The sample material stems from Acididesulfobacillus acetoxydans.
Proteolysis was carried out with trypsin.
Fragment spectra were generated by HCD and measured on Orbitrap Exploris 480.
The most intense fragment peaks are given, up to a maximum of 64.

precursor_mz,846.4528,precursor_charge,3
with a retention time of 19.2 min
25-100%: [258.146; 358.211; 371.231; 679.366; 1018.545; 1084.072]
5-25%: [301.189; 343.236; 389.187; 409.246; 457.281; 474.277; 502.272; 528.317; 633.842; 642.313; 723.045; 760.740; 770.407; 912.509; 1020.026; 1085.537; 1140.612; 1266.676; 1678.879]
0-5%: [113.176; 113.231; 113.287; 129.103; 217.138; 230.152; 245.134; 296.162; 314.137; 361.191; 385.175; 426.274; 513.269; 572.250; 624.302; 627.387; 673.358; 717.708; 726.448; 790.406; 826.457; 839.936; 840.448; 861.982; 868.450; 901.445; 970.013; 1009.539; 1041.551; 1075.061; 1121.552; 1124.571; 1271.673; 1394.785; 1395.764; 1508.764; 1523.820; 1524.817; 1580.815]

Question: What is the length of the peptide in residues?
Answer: It has 25 residues.

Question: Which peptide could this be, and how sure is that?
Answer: SGIIMPDTAKEKPQEGEVVAVGPGK
ID confidence: 99%
Lower-ranked matches: none

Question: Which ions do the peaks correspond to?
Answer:
- 129.103: y1-H2O
- 217.138: internal IM-CO
- 230.152: a3
- 245.134: internal IM
- 258.146: b3
- 301.189: y3
- 314.137: internal PDT
- 343.236: a4
- 358.211: y4
- 371.231: b4
- 385.175: internal PDTA
- 457.281: y5
- 474.277: a5
- 502.272: b5
- 513.269: internal PDTAK
- 528.317: y6
- 627.387: y7
- 633.842: y13++
- 642.313: internal PDTAKE
- 726.448: y8
- 760.740: y22+++
- 826.457: y16++
- 840.448: precursor-H2O+++
- 861.982: y17++
- 912.509: y10
- 970.013: y19++
- 1009.539: y20-H2O++
- 1018.545: y20++
- 1041.551: y11
- 1075.061: y21-H2O++
- 1084.072: y21++
- 1140.612: y22++
- 1266.676: y13
- 1271.673: b12
- 1394.785: y14
- 1523.820: y15
- 1524.817: y15 isotope